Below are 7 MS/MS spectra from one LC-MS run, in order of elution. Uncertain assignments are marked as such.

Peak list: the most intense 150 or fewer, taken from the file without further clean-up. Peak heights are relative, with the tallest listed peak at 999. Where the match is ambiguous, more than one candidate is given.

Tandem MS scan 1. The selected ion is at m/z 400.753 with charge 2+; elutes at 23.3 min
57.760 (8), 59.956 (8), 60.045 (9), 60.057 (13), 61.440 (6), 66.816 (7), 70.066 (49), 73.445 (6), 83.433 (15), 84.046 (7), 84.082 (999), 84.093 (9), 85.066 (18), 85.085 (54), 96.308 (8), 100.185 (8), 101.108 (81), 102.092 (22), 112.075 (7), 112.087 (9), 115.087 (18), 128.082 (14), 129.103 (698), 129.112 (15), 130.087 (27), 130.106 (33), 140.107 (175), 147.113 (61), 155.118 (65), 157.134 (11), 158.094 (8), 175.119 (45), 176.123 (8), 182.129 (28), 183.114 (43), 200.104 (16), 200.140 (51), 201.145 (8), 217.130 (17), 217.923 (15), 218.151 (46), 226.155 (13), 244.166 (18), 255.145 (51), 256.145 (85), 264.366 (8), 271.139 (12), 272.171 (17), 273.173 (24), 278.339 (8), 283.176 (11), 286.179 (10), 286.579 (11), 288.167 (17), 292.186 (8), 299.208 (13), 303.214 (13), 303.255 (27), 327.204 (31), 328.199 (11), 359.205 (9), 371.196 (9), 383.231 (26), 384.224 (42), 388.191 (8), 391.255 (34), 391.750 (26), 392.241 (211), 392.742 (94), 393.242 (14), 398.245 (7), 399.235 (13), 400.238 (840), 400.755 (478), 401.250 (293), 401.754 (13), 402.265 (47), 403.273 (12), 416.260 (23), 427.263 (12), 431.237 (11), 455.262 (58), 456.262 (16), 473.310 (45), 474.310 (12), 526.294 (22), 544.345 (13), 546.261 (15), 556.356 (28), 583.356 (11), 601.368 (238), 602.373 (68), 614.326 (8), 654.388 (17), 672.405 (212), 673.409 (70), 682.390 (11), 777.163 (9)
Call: KAGAAK[Propionyl]AK (75%)
Fragment annotation:
immonium K-NH3 84.08
immonium K-NH3 isotope 85.09
a1 101.11
y1-H2O 129.10
y1-NH3 130.09
y1-H2O isotope 130.11
y1 147.11
b2-H2O 182.13
b2-NH3 183.11
AGA internal 200.10
b2 200.14
b2 isotope 201.15
y2 218.15
AGAA internal 271.14
b6-H2O++ 283.18
b6++ 292.19
AAK[Propionyl] internal 327.20
b4 328.20
GAAK[Propionyl] internal 384.22
parent-H2O++ 391.75
parent-NH3++ 392.24
parent-NH3++ isotope 392.74
parent-NH3++ 2nd isotope 393.24
parent++ 400.76
y4 473.31
y4 isotope 474.31
y5 544.35
b6 583.36
y6 601.37
y6 isotope 602.37
b7 654.39
y7 672.41
y7 isotope 673.41

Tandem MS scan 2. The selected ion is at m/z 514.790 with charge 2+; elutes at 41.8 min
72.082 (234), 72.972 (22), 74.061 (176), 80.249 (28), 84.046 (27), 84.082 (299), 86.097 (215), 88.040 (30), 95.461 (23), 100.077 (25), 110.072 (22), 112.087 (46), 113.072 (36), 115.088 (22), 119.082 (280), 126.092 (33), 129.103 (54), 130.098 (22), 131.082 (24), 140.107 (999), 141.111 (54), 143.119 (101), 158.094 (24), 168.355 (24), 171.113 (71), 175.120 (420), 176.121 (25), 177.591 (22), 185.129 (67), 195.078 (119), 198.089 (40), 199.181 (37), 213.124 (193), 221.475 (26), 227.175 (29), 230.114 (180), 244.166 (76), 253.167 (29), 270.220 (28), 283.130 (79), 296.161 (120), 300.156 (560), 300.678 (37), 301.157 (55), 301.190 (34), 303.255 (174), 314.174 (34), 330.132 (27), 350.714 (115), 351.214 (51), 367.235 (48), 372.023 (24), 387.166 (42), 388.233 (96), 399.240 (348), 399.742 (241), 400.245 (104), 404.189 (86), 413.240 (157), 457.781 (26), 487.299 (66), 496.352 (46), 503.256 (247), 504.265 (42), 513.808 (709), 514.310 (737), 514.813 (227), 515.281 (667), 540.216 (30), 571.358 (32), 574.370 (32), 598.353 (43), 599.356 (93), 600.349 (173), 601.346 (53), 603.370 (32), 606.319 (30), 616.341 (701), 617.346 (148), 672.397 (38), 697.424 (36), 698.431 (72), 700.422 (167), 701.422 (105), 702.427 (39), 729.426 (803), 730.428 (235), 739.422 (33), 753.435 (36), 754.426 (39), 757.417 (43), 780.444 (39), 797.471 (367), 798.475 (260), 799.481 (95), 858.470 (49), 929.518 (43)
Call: DK[Propionyl]IIVNDR (90%)
Modified residues: propionylation on K2
Chemical formula: C44H77N13O15
Calculated monoisotopic mass: 1027.5662 Da
Source protein: RNA-splicing ligase RtcB homolog (RTCB, Q9Y3I0)
Fragment annotation:
immonium V 72.08
immonium L/I 86.10
a1 88.04
immonium R-NH3 112.09
y1-NH3 158.09
y1 175.12
y1 isotope 176.12
b2-NH3 283.13
b2 300.16
b2 isotope 301.16
y3-NH3 387.17
y3 404.19
b3 413.24
y4 503.26
y5 616.34
y5 isotope 617.35
y6 729.43
y6 isotope 730.43

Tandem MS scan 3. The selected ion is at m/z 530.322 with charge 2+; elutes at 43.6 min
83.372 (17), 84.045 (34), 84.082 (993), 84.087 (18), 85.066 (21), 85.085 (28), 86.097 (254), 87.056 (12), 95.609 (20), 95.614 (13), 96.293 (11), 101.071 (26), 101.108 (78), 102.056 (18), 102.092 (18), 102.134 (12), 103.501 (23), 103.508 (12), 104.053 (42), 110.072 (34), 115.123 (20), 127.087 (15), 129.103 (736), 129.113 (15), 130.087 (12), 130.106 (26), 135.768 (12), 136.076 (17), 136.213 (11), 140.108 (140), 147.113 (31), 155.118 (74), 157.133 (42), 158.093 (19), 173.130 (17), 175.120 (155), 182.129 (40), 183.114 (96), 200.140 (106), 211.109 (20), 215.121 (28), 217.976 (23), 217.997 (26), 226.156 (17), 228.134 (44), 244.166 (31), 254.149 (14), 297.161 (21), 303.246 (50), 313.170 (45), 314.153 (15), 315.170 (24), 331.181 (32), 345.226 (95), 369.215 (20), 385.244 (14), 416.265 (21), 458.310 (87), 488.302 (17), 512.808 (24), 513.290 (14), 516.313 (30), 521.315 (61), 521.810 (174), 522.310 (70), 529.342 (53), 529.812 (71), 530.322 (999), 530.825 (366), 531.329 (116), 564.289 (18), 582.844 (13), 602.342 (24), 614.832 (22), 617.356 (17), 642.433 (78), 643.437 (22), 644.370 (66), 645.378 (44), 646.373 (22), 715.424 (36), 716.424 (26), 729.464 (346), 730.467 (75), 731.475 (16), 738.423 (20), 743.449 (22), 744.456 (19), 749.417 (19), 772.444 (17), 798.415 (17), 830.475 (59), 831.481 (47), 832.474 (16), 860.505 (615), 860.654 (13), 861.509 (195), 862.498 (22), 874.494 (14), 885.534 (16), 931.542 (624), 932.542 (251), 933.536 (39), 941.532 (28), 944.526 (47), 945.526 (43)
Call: KAMSK[Propionyl]LGLR (90%)
Modified residues: propionylation on K5
Chemical formula: C46H86N14O12S
Calculated monoisotopic mass: 1058.6270 Da
Fragment annotation:
immonium K-NH3 84.08
immonium K-NH3 isotope 85.09
immonium L/I 86.10
a1 101.11
immonium M 104.05
immonium R 129.11
y1-NH3 158.09
y1 175.12
b2-H2O 182.13
b2-NH3 183.11
b2 200.14
b3-H2O 313.17
b3-NH3 314.15
b3 331.18
y3 345.23
SK[Propionyl]L internal 385.24
y4 458.31
parent-H2O++ 521.32
parent-NH3++ 521.81
parent-NH3++ isotope 522.31
parent++ 530.32
parent++ isotope 530.83
parent++ 2nd isotope 531.33
b5 602.34
y5 642.43
y5 isotope 643.44
b6 715.42
b6 isotope 716.42
y6 729.46
y6 isotope 730.47
y6 2nd isotope 731.48
b7 772.44
y7 860.51
y7 isotope 861.51
b8 885.53
y8 931.54
y8 isotope 932.54

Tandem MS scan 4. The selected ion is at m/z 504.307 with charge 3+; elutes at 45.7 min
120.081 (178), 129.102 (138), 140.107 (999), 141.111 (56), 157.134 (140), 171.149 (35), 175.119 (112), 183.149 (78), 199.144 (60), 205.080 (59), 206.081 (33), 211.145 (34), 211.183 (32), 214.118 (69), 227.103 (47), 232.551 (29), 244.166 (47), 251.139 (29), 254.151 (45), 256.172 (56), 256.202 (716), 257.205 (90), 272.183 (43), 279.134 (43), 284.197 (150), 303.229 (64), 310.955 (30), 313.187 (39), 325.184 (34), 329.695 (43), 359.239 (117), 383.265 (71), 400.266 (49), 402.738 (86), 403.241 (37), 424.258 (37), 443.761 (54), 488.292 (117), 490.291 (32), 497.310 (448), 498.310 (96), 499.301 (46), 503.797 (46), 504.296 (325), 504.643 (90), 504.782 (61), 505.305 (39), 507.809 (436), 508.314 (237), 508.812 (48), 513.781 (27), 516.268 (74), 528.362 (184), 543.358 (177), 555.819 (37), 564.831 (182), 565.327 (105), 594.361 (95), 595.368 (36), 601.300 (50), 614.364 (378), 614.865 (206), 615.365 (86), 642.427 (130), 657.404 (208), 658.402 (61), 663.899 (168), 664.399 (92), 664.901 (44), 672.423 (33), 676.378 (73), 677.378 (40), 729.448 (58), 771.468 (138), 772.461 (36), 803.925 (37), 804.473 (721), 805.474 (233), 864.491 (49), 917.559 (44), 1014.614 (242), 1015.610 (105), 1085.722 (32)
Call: K[Propionyl]VVNPLFEKRPK (80%); [Propionyl]-KVVNPLFEKRPK (5%)
Too few site-determining ions to place the modification firmly.
Source protein: Large ribosomal subunit protein eL8 (RPL7A, P62424)
Fragment annotation (top candidate):
immonium F 120.08
y1-H2O 129.10
a1 157.13
VV-CO internal 171.15
PL-CO internal 183.15
VV internal 199.14
PL internal 211.15
VN internal 214.12
y2 244.17
y4-NH3++ 256.17
a2 256.20
a2 isotope 257.21
b2 284.20
VVN internal 313.19
NPL internal 325.18
b3 383.27
y3 400.27
y6++ 402.74
y6++ isotope 403.24
VNPL internal 424.26
b4 497.31
b4 isotope 498.31
y8-NH3++ 499.30
y8++ 507.81
y8++ isotope 508.31
y8++ 2nd isotope 508.81
y4 528.36
y9-H2O++ 555.82
y9++ 564.83
y9++ isotope 565.33
b5 594.36
b5 isotope 595.37
y10++ 614.36
y10++ isotope 614.87
y10++ 2nd isotope 615.37
y5 657.40
y5 isotope 658.40
y11++ 663.90
y11++ isotope 664.40
y11++ 2nd isotope 664.90
y6 804.47
y6 isotope 805.47
y7 917.56
y8 1014.61
y8 isotope 1015.61

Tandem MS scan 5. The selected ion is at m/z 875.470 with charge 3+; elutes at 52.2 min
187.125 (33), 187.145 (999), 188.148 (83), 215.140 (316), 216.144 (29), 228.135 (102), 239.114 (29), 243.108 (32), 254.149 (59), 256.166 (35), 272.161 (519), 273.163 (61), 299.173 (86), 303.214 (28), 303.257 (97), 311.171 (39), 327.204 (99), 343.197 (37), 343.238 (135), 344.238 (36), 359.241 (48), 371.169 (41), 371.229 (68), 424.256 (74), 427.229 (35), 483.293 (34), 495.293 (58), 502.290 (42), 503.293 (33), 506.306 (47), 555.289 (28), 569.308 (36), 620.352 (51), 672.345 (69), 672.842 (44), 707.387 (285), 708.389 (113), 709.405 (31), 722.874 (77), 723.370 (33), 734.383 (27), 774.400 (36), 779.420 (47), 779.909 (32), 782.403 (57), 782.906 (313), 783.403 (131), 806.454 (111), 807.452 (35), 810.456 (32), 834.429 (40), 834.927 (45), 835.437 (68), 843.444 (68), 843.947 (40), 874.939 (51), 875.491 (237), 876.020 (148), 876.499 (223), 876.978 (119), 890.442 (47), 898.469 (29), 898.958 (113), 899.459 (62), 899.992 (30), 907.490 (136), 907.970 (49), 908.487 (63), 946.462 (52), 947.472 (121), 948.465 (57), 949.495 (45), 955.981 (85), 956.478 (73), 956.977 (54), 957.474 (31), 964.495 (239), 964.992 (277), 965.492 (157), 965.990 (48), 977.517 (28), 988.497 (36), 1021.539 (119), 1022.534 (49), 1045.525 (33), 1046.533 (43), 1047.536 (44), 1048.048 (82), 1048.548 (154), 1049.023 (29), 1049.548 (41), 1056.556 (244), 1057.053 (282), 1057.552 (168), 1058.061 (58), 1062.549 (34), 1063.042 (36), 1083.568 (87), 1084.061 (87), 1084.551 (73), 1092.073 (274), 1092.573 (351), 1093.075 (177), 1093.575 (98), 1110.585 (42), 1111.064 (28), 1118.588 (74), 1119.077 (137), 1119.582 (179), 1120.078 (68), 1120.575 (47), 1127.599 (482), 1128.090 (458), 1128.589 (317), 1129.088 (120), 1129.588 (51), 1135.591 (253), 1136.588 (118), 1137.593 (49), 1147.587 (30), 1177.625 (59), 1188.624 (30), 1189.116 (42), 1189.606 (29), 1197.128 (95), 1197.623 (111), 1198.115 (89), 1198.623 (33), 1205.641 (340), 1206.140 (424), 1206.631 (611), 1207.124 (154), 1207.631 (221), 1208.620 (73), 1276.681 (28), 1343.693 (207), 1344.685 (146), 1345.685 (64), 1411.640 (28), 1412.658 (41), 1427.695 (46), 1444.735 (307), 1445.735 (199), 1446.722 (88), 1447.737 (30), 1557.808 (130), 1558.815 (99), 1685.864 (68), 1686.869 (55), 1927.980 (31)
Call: TIGVAAK[Propionyl]NQQITHANNTVSNFK[Propionyl]R (90%)
Modified residues: propionylation on K7 and propionylation on K22
Chemical formula: C113H186N36O36
Calculated monoisotopic mass: 2623.3830 Da
Source protein: Heat shock protein 105 kDa (HSPH1, Q92598)
Fragment annotation:
a2 187.15
a2 isotope 188.15
b2 215.14
b2 isotope 216.14
GVA internal 228.14
TH internal 239.11
NQ internal 243.11
b3-H2O 254.15
AK[Propionyl] internal 256.17
b3 272.16
b3 isotope 273.16
K[Propionyl]N internal 299.17
AAK[Propionyl] internal 327.20
QIT internal 343.20
a4 343.24
a4 isotope 344.24
y2 359.24
NQQ internal 371.17
b4 371.23
b5-H2O 424.26
K[Propionyl]NQ internal 427.23
b6-H2O 495.29
y3 506.31
K[Propionyl]NQQ internal 555.29
y4 620.35
y11++ 672.35
y11++ isotope 672.84
y5 707.39
y5 isotope 708.39
y12++ 722.87
y12++ isotope 723.37
y13++ 779.42
y6 806.45
y6 isotope 807.45
y14-H2O++ 834.43
y14-NH3++ 834.93
y14++ 843.44
y14++ isotope 843.95
y15-H2O++ 898.47
y15-NH3++ 898.96
y15-NH3++ isotope 899.46
y7 907.49
y7 isotope 908.49
y16-NH3++ 955.98
y16-NH3++ isotope 956.48
y16-NH3++ 2nd isotope 956.98
y16-NH3++ 3rd isotope 957.47
y16++ 964.50
y16++ isotope 964.99
y16++ 2nd isotope 965.49
y16++ 3rd isotope 965.99
y8 1021.54
y8 isotope 1022.53
y17-H2O++ 1047.54
y17-NH3++ 1048.05
y17-NH3++ isotope 1048.55
y17++ 1056.56
y17++ isotope 1057.05
y17++ 2nd isotope 1057.55
y17++ 3rd isotope 1058.06
y18-NH3++ 1083.57
y18-NH3++ isotope 1084.06
y18++ 1092.07
y18++ isotope 1092.57
y18++ 2nd isotope 1093.08
y18++ 3rd isotope 1093.58
y19-H2O++ 1118.59
y19-NH3++ 1119.08
y19-NH3++ isotope 1119.58
y19-NH3++ 2nd isotope 1120.08
y19-NH3++ 3rd isotope 1120.58
y19++ 1127.60
y9 1135.59
y9 isotope 1136.59
y9 2nd isotope 1137.59
y10-H2O 1188.62
y21-NH3++ 1197.13
y21-NH3++ isotope 1197.62
y21-NH3++ 2nd isotope 1198.12
y21-NH3++ 3rd isotope 1198.62
y21++ 1205.64
y21++ isotope 1206.14
y21++ 2nd isotope 1206.63
y21++ 3rd isotope 1207.12
y11 1343.69
y11 isotope 1344.69
y11 2nd isotope 1345.69
y12-NH3 1427.70
y12 1444.74
y12 isotope 1445.74
y13 1557.81
y13 isotope 1558.82
y14 1685.86
y14 isotope 1686.87
y16 1927.98

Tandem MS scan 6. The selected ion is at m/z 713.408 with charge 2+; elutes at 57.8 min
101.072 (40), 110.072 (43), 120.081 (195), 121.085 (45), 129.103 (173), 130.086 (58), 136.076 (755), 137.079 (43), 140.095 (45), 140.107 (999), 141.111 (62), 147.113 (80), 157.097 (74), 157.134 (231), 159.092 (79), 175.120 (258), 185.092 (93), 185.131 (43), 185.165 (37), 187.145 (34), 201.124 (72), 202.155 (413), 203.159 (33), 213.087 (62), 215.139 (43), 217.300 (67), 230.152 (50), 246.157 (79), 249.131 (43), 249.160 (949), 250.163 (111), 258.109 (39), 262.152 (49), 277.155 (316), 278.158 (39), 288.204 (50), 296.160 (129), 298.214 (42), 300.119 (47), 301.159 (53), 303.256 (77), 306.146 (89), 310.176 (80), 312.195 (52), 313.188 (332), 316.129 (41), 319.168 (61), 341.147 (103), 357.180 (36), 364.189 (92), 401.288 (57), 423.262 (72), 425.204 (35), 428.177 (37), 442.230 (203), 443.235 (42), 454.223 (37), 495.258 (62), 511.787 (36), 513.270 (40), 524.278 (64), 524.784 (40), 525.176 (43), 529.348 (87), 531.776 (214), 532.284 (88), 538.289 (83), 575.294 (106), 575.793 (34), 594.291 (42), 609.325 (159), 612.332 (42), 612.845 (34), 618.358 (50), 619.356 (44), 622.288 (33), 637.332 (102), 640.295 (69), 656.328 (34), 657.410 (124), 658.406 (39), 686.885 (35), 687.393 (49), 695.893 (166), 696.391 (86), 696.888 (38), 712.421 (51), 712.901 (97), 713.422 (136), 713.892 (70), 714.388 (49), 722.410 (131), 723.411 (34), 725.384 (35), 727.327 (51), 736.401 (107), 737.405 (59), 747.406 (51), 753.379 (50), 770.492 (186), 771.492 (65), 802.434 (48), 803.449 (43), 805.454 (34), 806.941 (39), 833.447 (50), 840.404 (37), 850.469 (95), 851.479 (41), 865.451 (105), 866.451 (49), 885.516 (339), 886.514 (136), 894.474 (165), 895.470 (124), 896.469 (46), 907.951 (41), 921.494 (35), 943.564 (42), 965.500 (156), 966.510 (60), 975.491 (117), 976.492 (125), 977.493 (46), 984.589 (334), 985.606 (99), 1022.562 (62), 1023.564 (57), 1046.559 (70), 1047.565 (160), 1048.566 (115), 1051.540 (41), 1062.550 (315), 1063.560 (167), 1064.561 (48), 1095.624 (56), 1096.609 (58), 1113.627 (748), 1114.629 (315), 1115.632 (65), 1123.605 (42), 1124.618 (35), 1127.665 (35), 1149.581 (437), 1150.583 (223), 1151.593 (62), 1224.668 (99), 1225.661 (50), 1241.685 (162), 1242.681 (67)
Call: K[Propionyl]QEVDLQQLIR (90%)
Modified residues: propionylation on K1
Chemical formula: C62H108N18O20
Calculated monoisotopic mass: 1424.7987 Da
Source protein: Gasdermin-E (GSDME, O60443)
Fragment annotation:
immonium Q 101.07
a1 157.13
y1 175.12
y2 288.20
b2-NH3 296.16
b2 313.19
QEV internal 357.18
y3 401.29
b3-NH3 425.20
b3 442.23
b3 isotope 443.24
b8++ 513.27
b4-NH3 524.28
y4 529.35
b5 656.33
y5 657.41
y6 770.49
y6 isotope 771.49
y7 885.52
y7 isotope 886.51
y8 984.59
y9-H2O 1095.62
y9-NH3 1096.61
y9 1113.63
y9 isotope 1114.63
y9 2nd isotope 1115.63
y10-NH3 1224.67
y10 1241.69
y10 isotope 1242.68

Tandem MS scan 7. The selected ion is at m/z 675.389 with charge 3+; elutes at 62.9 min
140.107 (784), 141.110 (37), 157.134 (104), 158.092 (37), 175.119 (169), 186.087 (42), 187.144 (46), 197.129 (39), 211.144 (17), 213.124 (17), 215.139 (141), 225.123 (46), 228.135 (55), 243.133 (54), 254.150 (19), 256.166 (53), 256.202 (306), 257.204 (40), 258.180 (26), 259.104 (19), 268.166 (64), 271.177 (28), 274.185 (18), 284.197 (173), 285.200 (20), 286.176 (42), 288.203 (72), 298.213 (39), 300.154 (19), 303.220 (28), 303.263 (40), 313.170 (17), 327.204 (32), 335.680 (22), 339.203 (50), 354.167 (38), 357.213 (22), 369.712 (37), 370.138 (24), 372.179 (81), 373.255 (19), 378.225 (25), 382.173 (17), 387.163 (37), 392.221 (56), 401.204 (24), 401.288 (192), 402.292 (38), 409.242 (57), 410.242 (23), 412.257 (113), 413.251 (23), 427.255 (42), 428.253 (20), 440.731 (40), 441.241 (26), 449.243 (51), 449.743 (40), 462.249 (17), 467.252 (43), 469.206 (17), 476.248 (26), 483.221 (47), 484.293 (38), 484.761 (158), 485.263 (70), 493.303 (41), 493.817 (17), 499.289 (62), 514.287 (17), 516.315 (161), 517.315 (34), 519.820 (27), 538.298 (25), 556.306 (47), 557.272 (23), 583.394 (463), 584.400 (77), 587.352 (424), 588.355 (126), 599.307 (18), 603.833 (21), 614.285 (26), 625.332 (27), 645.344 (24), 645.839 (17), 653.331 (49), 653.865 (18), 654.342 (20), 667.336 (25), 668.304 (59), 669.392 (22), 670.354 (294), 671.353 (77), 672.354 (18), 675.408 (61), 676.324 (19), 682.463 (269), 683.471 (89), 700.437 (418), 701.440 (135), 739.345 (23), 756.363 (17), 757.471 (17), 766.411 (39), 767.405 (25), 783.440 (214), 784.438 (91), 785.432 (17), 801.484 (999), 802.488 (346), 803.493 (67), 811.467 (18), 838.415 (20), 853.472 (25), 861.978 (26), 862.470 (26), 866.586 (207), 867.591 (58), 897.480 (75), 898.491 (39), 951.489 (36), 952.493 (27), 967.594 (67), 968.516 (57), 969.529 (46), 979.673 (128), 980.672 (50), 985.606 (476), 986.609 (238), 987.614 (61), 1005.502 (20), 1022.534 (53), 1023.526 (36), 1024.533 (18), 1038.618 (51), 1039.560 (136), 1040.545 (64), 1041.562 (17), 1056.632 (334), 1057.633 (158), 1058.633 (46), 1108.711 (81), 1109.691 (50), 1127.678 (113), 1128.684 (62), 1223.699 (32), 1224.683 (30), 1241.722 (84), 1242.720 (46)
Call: K[Propionyl]VQSGNINAAK[Propionyl]TIADIIR (50%); [Propionyl]-KVQSGNINAAK[Propionyl]TIADIIR (35%)
Too few site-determining ions to place the modification firmly.
Source protein: T-complex protein 1 subunit gamma (CCT3, P49368)
Fragment annotation (top candidate):
a1 157.13
y1-NH3 158.09
y1 175.12
NA internal 186.09
TI-CO internal 187.14
TI-H2O internal 197.13
TI internal 215.14
VQ internal 228.14
AK[Propionyl] internal 256.17
a2 256.20
a2 isotope 257.20
K[Propionyl]T-CO internal 258.18
SGN internal 259.10
K[Propionyl]T-H2O internal 268.17
y2-NH3 271.18
b2 284.20
b2 isotope 285.20
K[Propionyl]T internal 286.18
y2 288.20
IAD internal 300.15
AAK[Propionyl] internal 327.20
b6++ 335.68
AK[Propionyl]T-H2O internal 339.20
AK[Propionyl]T internal 357.21
QSGN internal 387.16
b7++ 392.22
TIAD internal 401.20
y3 401.29
y3 isotope 402.29
b3 412.26
AAK[Propionyl]T internal 428.25
b8-NH3++ 440.73
b8++ 449.24
b8++ isotope 449.74
b9-NH3++ 476.25
b9++ 484.76
b9++ isotope 485.26
y8++ 493.30
b4 499.29
y4 516.32
y4 isotope 517.32
y9-H2O++ 519.82
b5-H2O 538.30
b5 556.31
y5 587.35
y5 isotope 588.36
b11-NH3++ 603.83
b6-NH3 653.33
b12-H2O++ 653.87
parent-H2O+++ 669.39
b6 670.35
b6 isotope 671.35
b6 2nd isotope 672.35
y6 700.44
y6 isotope 701.44
b7-NH3 766.41
b7 783.44
b7 isotope 784.44
y7 801.48
y7 isotope 802.49
y7 2nd isotope 803.49
y16-H2O++ 861.98
b8 897.48
b8 isotope 898.49
b9-NH3 951.49
b9-NH3 isotope 952.49
y8-H2O 967.59
b9 968.52
y8 985.61
y8 isotope 986.61
y8 2nd isotope 987.61
b10-NH3 1022.53
b10 1039.56
y9 1056.63
y9 isotope 1057.63
y9 2nd isotope 1058.63
y10 1127.68
y10 isotope 1128.68
y11 1241.72
y11 isotope 1242.72

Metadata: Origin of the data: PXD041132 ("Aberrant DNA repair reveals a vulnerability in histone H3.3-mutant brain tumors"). The specimen is from Homo sapiens. Sample conditions: strain: U2OS; material: cells (histone gel bands from total extract). Peptides were generated by digestion with trypsin. Which instrument and fragmentation? Q Exactive HF and HCD.